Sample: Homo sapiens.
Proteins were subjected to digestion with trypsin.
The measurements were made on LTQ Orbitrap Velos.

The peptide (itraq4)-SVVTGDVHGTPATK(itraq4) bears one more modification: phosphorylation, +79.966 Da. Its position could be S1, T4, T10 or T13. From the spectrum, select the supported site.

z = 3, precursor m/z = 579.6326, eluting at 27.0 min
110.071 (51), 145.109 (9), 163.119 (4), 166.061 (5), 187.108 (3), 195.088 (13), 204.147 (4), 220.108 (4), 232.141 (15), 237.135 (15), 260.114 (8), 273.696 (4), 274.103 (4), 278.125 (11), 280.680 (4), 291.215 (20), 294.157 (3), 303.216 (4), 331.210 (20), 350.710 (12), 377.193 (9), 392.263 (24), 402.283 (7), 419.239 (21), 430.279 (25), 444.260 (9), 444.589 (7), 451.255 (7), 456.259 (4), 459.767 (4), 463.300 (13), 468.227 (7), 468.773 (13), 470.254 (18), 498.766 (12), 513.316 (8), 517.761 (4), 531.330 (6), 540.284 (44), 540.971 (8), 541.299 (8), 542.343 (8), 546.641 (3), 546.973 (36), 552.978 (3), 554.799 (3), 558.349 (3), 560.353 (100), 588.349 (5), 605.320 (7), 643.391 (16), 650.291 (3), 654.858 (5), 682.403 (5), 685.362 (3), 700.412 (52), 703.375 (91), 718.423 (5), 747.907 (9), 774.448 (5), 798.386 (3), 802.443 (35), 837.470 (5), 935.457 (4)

Modification site T10, peptide (itraq4)-SVVTGDVHGT(ph)PATK(itraq4). The fragment evidence, y2 at 392.263, y3 at 463.300 and y4 at 560.353, agrees with T10 but not with T13. Take b8^2 at 470.254, b6 at 703.375 and b7 at 802.443: this evidence fits T10 and not T4. Evidence: b3 at 430.279, b6 at 703.375 and b7 at 802.443. Fits T10. Does not fit S1.

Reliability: 99%
Fragment matches: 110.071 [imm H]; 145.109 [tag ion]; 195.088 [HG internal]; 204.147 [a1]; 232.141 [b1]; 237.135 [VH internal]; 274.103 [TGD internal]; 280.680 [y4^2]; 291.215 [y1]; 294.157 [VHG internal]; 303.216 [a2]; 331.210 [b2]; 350.710 [y6-H3PO4^2]; 392.263 [y2]; 402.283 [a3]; 419.239 [y7-H3PO4^2]; 430.279 [b3]; 463.300 [y3]; 468.227 [y7^2]; 468.773 [y8-H3PO4^2]; 470.254 [b8^2]; 498.766 [b9^2]; 513.316 [b4-H2O]; 517.761 [y8^2]; 531.330 [b4]; 540.284 [b10-H3PO4^2]; 542.343 [y4-H2O]; 546.973 [parent-H3PO4^3]; 554.799 [y10-H3PO4^2]; 560.353 [y4]; 588.349 [b5]; 605.320 [y11-H3PO4^2]; 643.391 [y5-H3PO4]; 654.858 [y12-H3PO4^2]; 685.362 [b6-H2O]; 700.412 [y6-H3PO4]; 703.375 [b6]; 774.448 [a7]; 798.386 [y6]; 802.443 [b7]; 837.470 [y7-H3PO4]; 935.457 [y7]